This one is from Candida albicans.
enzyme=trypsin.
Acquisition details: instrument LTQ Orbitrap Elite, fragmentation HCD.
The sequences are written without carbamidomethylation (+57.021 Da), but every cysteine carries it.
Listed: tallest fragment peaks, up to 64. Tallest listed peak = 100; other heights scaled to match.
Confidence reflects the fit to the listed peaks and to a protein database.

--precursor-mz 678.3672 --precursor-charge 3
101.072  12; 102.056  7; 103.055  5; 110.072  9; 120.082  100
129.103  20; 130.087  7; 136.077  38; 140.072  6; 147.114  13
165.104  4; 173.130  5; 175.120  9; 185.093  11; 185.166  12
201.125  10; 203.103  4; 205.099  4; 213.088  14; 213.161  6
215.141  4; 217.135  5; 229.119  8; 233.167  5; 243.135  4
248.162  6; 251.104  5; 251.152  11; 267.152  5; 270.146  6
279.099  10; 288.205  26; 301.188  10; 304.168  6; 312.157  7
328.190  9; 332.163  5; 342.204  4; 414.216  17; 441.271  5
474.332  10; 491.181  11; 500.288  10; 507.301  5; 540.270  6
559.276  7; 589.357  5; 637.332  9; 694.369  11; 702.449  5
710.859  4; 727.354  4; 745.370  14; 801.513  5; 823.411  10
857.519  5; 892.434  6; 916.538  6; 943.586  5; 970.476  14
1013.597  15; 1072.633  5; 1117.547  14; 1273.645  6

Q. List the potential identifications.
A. IHYPSFFQPDVIDLLTK, probability 0.99

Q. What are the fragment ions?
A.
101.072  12 imm(Q); 102.056  7 none; 103.055  5 none; 110.072  9 imm(H); 120.082  100 imm(F)
129.103  20 y(1)-18; 130.087  7 y(1)-17; 136.077  38 imm(Y); 140.072  6 none; 147.114  13 y(1)
165.104  4 none; 173.130  5 none; 175.120  9 none; 185.093  11 internal PS; 185.166  12 internal VI-28
201.125  10 internal ID-28; 203.103  4 none; 205.099  4 none; 213.088  14 internal PD; 213.161  6 internal VI
215.141  4 internal LT; 217.135  5 none; 229.119  8 internal ID; 233.167  5 none; 243.135  4 none
248.162  6 y(2); 251.104  5 none; 251.152  11 b(2); 267.152  5 none; 270.146  6 none
279.099  10 none; 288.205  26 none; 301.188  10 none; 304.168  6 none; 312.157  7 internal PDV
328.190  9 internal DVI; 332.163  5 internal PSF; 342.204  4 internal IDL; 414.216  17 b(3); 441.271  5 internal VIDL
474.332  10 y(4); 491.181  11 none; 500.288  10 none; 507.301  5 y(9)^2; 540.270  6 internal PDVID
559.276  7 b(9)^2; 589.357  5 y(5); 637.332  9 none; 694.369  11 none; 702.449  5 y(6)
710.859  4 none; 727.354  4 b(6)-18; 745.370  14 b(6); 801.513  5 y(7); 823.411  10 none
857.519  5 none; 892.434  6 b(7); 916.538  6 y(8); 943.586  5 none; 970.476  14 none
1013.597  15 y(9); 1072.633  5 none; 1117.547  14 b(9); 1273.645  6 none

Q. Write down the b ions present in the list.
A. b2, b3, b6, b7 and b9.

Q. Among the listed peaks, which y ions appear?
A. y1, y2, y4, y5, y6, y7, y8 and y9.

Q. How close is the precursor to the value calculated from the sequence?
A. Against the calculated m/z of 678.3629, the error is +6.3 ppm.

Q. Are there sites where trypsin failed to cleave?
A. No missed cleavages.